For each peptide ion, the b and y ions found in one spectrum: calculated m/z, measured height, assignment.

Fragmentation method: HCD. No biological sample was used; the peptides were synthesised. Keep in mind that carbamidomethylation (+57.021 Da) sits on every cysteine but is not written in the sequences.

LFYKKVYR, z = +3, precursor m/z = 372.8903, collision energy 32
- 175.119; 15 y1
- 261.160; 2 b2
- 283.176; 2 y4^2
- 338.182; 15 y2
- 347.224; 21 y5^2
- 428.756; 26 y6^2
- 437.251; 39 y3
- 502.290; 27 y7^2
- 565.346; 100 y4
- 693.441; 57 y5
- 856.504; 10 y6

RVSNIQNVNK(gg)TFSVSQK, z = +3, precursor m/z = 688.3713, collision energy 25
- 147.113; 22 y1
- 285.672; 16 b5^2
- 343.209; 7 b3
- 349.701; 20 b6^2
- 362.203; 38 y3
- 406.722; 40 b7^2
- 456.257; 30 b8^2
- 457.252; 34 b4
- 461.272; 11 y4
- 519.783; 24 y8^2
- 548.304; 33 y5
- 570.336; 51 b5
- 576.804; 41 y9^2
- 626.338; 28 y10^2
- 634.347; 38 b10^2
- 683.360; 25 y11^2
- 684.871; 10 b11^2
- 695.372; 58 y6
- 698.394; 65 b6
- 758.405; 9 b12^2
- 796.420; 100 y7
- 801.921; 8 b13^2
- 812.437; 78 b7
- 851.455; 16 b14^2
- 911.506; 56 b8
- 1025.549; 31 b9
- 1038.558; 29 y8
- 1152.601; 65 y9
- 1251.669; 10 y10
- 1365.712; 11 y11

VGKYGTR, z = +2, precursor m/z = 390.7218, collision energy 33
- 157.097; 4 b2
- 175.119; 13 y1
- 276.167; 2 y2
- 285.192; 1 b3
- 312.677; 8 y5^2
- 333.188; 29 y3
- 341.188; 19 y6^2
- 448.255; 4 b4
- 496.251; 100 y4
- 624.346; 12 y5
- 681.368; 51 y6

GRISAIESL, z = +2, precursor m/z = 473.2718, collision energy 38
- 132.102; 84 y1
- 214.130; 12 b2
- 219.134; 75 y2
- 327.214; 3 b3
- 414.246; 10 b4
- 485.283; 100 b5
- 598.367; 65 b6
- 727.410; 81 b7
- 814.442; 11 b8

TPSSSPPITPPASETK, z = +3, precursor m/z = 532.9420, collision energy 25
- 147.113; 3 y1
- 199.108; 17 b2
- 248.160; 11 y2
- 286.140; 2 b3
- 316.666; 5 y6^2
- 365.193; 100 y7^2
- 373.172; 3 b4
- 415.716; 14 y8^2
- 460.204; 7 b5
- 557.257; 19 b6
- 569.311; 3 y11^2
- 632.325; 39 y6
- 654.309; 3 b7
- 729.378; 74 y7
- 767.393; 44 b8
- 830.425; 15 y8
- 868.441; 29 b9
- 943.509; 3 y9

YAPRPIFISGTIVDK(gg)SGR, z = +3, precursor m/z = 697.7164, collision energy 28
- 175.119; 6 y1
- 232.140; 4 y2
- 235.108; 13 b2
- 319.172; 11 y3
- 388.206; 9 y6^2
- 423.237; 8 b7^2
- 444.749; 6 y7^2
- 479.779; 7 b8^2
- 488.262; 4 b4
- 495.272; 5 y8^2
- 523.295; 5 b9^2
- 523.783; 8 y9^2
- 561.310; 22 y4
- 567.299; 5 y10^2
- 602.330; 12 b11^2
- 676.337; 61 y5
- 775.406; 100 y6
- 845.467; 40 b7
- 888.490; 31 y7
- 929.021; 15 y16^2
- 958.551; 23 b8
- 989.537; 11 y8
- 1045.583; 17 b9
- 1046.559; 18 y9
- 1102.604; 9 b10
- 1133.591; 22 y10
- 1203.652; 20 b11
- 1316.736; 9 b12

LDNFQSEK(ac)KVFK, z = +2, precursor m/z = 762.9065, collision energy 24
- 147.113; 17 y1
- 229.118; 5 b2
- 294.181; 31 y2
- 343.161; 20 b3
- 393.250; 12 y3
- 490.230; 14 b4
- 518.295; 3 y8^2
- 521.345; 5 y4
- 566.785; 3 b9^2
- 591.830; 12 y9^2
- 616.320; 8 b10^2
- 618.288; 8 b5
- 648.851; 100 y10^2
- 691.450; 9 y5
- 706.364; 28 y11^2
- 820.493; 8 y6
- 907.525; 43 y7
- 1035.583; 35 y8
- 1132.563; 3 b9
- 1182.652; 13 y9
- 1231.632; 29 b10
- 1378.700; 12 b11

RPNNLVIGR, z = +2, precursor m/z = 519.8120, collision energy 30
- 175.119; 43 y1
- 232.140; 8 y2
- 254.161; 5 b2
- 298.169; 5 b5^2
- 345.224; 9 y3
- 441.761; 17 y8^2
- 444.293; 6 y4
- 557.377; 11 y5
- 595.331; 19 b5
- 694.399; 63 b6
- 785.463; 9 y7
- 807.484; 37 b7
- 864.505; 38 b8
- 882.516; 100 y8

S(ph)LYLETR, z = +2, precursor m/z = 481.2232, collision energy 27
- 175.119; 3 y1
- 276.167; 21 y2
- 281.090; 5 b2
- 341.182; 17 y5^2
- 405.209; 32 y3
- 444.153; 10 b3
- 518.293; 100 y4
- 681.357; 74 y5
- 794.441; 7 y6

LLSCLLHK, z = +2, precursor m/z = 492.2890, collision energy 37
- 147.113; 17 y1
- 227.175; 29 b2
- 284.172; 100 y2
- 314.207; 3 b3
- 335.689; 3 y5^2
- 379.205; 5 y6^2
- 397.256; 25 y3
- 435.747; 5 y7^2
- 474.238; 19 b4
- 510.340; 15 y4
- 587.322; 3 b5
- 670.370; 18 y5
- 757.403; 94 y6
- 870.487; 23 y7

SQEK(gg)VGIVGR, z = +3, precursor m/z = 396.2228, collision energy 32
- 166.108; 2 y3^2
- 175.119; 16 y1
- 216.098; 26 b2
- 232.140; 26 y2
- 294.143; 2 b4^2
- 331.209; 75 y3
- 345.140; 8 b3
- 372.188; 7 b6^2
- 444.293; 19 y4
- 501.314; 100 y5
- 587.278; 6 b4
- 600.383; 23 y6
- 686.347; 2 b5
- 743.368; 3 b6